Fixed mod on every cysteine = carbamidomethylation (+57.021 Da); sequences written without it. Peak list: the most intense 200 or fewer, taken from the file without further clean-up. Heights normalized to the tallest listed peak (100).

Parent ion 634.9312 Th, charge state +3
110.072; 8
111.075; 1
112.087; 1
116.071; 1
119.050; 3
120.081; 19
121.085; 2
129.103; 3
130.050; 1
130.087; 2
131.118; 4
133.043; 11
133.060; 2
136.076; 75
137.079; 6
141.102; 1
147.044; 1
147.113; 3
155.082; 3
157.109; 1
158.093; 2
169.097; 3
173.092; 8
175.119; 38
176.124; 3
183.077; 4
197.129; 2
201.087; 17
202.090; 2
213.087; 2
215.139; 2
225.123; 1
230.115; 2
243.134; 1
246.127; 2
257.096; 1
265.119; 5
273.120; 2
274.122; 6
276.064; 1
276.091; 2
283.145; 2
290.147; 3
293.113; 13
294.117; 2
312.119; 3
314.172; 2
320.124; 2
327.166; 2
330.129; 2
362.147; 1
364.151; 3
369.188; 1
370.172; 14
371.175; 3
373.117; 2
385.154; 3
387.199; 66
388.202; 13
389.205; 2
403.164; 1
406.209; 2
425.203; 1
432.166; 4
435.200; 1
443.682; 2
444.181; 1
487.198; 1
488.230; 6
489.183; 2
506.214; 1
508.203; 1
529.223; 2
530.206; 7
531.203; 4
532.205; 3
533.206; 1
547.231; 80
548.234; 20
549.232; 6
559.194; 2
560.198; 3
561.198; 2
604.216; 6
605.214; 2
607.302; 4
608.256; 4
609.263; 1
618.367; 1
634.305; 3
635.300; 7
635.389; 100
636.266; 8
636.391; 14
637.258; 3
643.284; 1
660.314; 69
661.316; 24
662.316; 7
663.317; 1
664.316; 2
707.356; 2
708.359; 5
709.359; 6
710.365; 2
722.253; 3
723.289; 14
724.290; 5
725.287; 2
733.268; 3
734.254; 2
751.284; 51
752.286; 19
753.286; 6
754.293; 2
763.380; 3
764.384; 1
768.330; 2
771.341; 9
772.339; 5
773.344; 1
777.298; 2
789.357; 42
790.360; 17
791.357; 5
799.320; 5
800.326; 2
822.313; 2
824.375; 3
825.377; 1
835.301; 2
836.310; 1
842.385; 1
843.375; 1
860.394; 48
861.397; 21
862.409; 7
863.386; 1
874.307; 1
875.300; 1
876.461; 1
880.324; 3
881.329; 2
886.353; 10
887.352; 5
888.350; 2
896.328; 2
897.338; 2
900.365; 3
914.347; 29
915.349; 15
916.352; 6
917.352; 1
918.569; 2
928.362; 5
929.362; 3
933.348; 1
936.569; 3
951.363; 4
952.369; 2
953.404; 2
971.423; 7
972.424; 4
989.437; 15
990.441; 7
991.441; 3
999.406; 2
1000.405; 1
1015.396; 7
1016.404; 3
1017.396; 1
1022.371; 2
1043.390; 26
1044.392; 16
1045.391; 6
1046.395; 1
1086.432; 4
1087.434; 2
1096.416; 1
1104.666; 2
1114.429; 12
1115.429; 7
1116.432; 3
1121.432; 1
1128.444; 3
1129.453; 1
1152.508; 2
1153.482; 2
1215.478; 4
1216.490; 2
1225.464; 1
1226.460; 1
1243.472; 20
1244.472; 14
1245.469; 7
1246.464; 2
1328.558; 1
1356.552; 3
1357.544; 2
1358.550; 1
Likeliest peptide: DCRDGFYEAELCPDR (confident)
Formula: C78H115N23O29S2; Explained intensity: 77%; Protein: Transcription factor p65 (RELA, Q04206); Position in protein: 94-108; Residues whose order the peaks leave open: D1-C2, D4-G5
Peak labels: immonium R-NH3 112.087, immonium F 120.081, immonium F iso1 121.085, immonium C(cam) 133.043, immonium Y 136.076, immonium Y iso1 137.079, y1-H2O 157.109, y1-NH3 158.093, internal EA-CO 173.092, y1 175.119, y1 iso1 176.124, internal EA-H2O 183.077, internal EA 201.087, internal EA iso1 202.090, internal PD 213.087, internal EL-CO 215.139, internal EL-H2O 225.123, internal EL 243.134, internal YE-CO 265.119, y2-NH3 273.120, y4++ 274.122, b2 276.064, y2 290.147, internal YE 293.113, internal YE iso1 294.117, internal EAE-H2O 312.119, internal AEL 314.172, internal DGF 320.124, internal EAE 330.129, internal YEA 364.151, y3-H2O 369.188, y3-NH3 370.172, internal LCP 371.175, internal CPD 373.117, internal ELC-H2O 385.154, y3 387.199, y3 iso1 388.202, y3 iso2 389.205, internal ELC 403.164, b3 432.166, y4-H2O 529.223, y4-NH3 530.206, y4 547.231, y4 iso1 548.234, y4 iso2 549.232, b5 604.216, b5 iso1 605.214, y5-NH3 643.284, y5 660.314, y5 iso1 661.316, y5 iso2 662.316, y5 iso3 663.317, a6 723.289, a6 iso1 724.290, a6 iso2 725.287, b6-H2O 733.268, b6-NH3 734.254, b6 751.284, b6 iso1 752.286, b6 iso2 753.286, b6 iso3 754.293, y6-H2O 771.341, y6-H2O iso1 772.339, y6-H2O iso2 773.344, y6 789.357, y6 iso1 790.360, y6 iso2 791.357, y7-H2O 842.385, y7-NH3 843.375, y7 860.394, y7 iso1 861.397, a7 886.353, a7 iso1 887.352, a7 iso2 888.350, b7-H2O 896.328, b7-H2O iso1 897.338, b7 914.347, b7 iso1 915.349, b7 iso2 916.352, b7 iso3 917.352, y8-H2O 971.423, y8-H2O iso1 972.424, y8 989.437, y8 iso1 990.441, y8 iso2 991.441, a8 1015.396, a8 iso1 1016.404, b8 1043.390, b8 iso1 1044.392, b8 iso2 1045.391, b8 iso3 1046.395, a9 1086.432, a9 iso1 1087.434, b9-H2O 1096.416, b9 1114.429, b9 iso1 1115.429, b9 iso2 1116.432, y9 1152.508, a10 1215.478, a10 iso1 1216.490, b10-H2O 1225.464, b10-H2O iso1 1226.460, b10 1243.472, b10 iso1 1244.472, b10 iso2 1245.469, b10 iso3 1246.464, a11 1328.558, b11 1356.552

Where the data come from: The sample was taken from Homo sapiens. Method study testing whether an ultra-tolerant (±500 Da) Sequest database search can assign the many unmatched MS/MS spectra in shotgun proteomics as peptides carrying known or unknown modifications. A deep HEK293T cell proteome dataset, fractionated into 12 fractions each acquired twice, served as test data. Experimental condition: strain: HEK293T; material: cells; method: Q Exactive, data-dependent MS/MS. The protease here was trypsin. Fragmented using HCD.